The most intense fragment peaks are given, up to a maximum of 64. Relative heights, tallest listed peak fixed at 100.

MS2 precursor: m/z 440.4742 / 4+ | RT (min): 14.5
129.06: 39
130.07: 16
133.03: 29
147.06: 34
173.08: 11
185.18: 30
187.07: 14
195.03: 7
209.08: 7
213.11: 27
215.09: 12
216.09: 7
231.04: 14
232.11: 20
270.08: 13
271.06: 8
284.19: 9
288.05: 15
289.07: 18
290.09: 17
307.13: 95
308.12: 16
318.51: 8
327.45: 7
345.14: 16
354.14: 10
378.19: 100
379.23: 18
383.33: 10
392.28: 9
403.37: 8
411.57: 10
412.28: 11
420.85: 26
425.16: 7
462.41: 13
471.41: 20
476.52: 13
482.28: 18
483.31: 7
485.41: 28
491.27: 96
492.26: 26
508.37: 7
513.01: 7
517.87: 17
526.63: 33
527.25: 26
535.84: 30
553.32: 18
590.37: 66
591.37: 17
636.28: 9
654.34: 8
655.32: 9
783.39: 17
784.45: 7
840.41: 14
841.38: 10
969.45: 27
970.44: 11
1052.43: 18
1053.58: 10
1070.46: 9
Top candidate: KSEHATEGETVVLAC(cam)K [0.99]
Mods: carbamidomethylation on C15; Formula: C73H123N21O27S; Calculated mass: 1757.8618 Da; Share of listed intensity explained: 59%; Backbone bonds with an ion: 12 of 15; From protein: Basigin (BSG, A0A0B8RT65); Organism: Sus scrofa
Interpreted peaks:
378.19  y3
491.27  y4
307.13  y2
590.37  y5
129.06  y1-H2O
147.06  y1
535.84  b10^2+
485.41  b9^2+
969.45  b9
492.26  y4 M+1
420.85  b8^2+
553.32  b5 or y10^2+
482.28  b4
379.23  y3 M+1
591.37  y5 M+1
783.39  b7
345.14  b3
840.41  b8
173.08  b3^2+
970.44  b9 M+1
392.28  b7^2+
1070.46  b10
636.28  b6-H2O
654.34  b6
483.31  b4 M+1
784.45  b7 M+1

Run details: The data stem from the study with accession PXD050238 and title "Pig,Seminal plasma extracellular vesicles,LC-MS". Source organism: Sus scrofa domesticus. Proteomics of seminal plasma extracellular vesicles from boars with extremely high or low sperm motility, to find protein biomarkers related to sperm motility. Twelve boars were studied, six per motility group. Experimental condition: strain: Yorkshire; material: seminal plasma extracellular vesicles; extract: ultracentrifugation-isolated vesicles, urea lysis, FASP trypsin digest. The peptides result from digestion with trypsin. The instrument was Orbitrap Fusion, and the fragmentation method was HCD. Fragments were measured at unit resolution, so match them within 0.5 m/z.